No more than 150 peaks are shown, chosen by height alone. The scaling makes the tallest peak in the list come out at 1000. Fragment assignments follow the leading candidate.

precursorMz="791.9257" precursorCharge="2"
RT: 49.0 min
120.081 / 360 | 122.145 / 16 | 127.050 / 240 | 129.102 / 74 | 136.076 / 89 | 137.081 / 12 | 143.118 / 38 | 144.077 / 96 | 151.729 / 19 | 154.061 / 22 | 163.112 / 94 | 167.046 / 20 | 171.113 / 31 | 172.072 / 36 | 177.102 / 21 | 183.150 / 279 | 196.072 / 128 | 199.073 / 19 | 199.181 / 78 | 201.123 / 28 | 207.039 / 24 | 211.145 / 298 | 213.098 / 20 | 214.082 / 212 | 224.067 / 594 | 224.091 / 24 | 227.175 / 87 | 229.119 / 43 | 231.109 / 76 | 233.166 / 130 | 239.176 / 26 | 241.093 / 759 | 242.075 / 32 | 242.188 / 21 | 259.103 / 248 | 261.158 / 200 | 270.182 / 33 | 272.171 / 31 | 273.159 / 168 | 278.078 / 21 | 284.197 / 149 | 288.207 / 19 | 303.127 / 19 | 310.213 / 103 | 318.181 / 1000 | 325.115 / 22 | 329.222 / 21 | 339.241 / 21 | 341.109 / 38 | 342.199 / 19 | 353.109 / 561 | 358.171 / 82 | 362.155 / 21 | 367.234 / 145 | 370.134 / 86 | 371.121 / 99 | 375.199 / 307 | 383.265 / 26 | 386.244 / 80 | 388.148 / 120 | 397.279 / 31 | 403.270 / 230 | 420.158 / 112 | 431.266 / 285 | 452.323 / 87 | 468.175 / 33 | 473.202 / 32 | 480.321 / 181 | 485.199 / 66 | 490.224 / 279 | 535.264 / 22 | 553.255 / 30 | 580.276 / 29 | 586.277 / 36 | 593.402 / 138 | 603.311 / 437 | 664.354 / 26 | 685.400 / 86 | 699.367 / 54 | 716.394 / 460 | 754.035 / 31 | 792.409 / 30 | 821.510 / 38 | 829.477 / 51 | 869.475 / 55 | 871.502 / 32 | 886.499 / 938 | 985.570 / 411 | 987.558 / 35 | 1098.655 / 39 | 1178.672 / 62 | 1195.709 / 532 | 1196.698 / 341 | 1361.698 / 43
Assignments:
y3 +GGK 261.158
y4 +N 375.199
y5 +D 490.224
y6 +L 603.311
y7 +I 716.394
y8 +I 829.477
y9 +G 886.499
y10 +V 985.570
y11 +L 1098.655
y12 +P 1195.709
b1 +(cam)-N 172.072
b2 +S 259.103
b3 +E 388.148
b4 +P 485.199
y1-H2O 129.102
y4-NH3 358.171
y5-NH3 473.202
y6-NH3 586.277
y7-NH3 699.367
y9-NH3 869.475
y12-NH3 1178.672
b2-H2O 241.093
b2-NH3 242.075
b3-H2O 370.134
b3-NH3 371.121
b4-NH3 468.175
b5-H2O 580.276
b13-H2O 1361.698
a1 144.077
a2 231.109
int(GI-CO) 143.118
int(GI) 171.113
int(PL-CO) 183.150
int(II-CO) 199.181
int(LD-CO) 201.123
int(PL) 211.145
int(II) 227.175
int(LD) 229.119
int(LVG) 270.182
int(GII) 284.197
int(PLV) 310.213
int(PLVG) 367.234
int(LVGI) 383.265
int(GIIL) 397.279
int(PLVGI) 480.321
int(PLVGII) 593.402
Candidates:
1. (cam)-NSEPLVGIILDNGGK	good, 90%
Modified residues: carbamidomethylation on the N-terminus | Chemical formula: C68H115N19O24 | Bonds covered: 12 of 14 | Taxon: Mus musculus | Measured neutral mass: 1581.837 Da

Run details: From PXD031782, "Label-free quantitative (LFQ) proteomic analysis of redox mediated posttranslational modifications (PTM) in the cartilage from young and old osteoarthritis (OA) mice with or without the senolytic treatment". The sample was sourced from Mus musculus. The protease used was trypsin. Run on Q Exactive HF.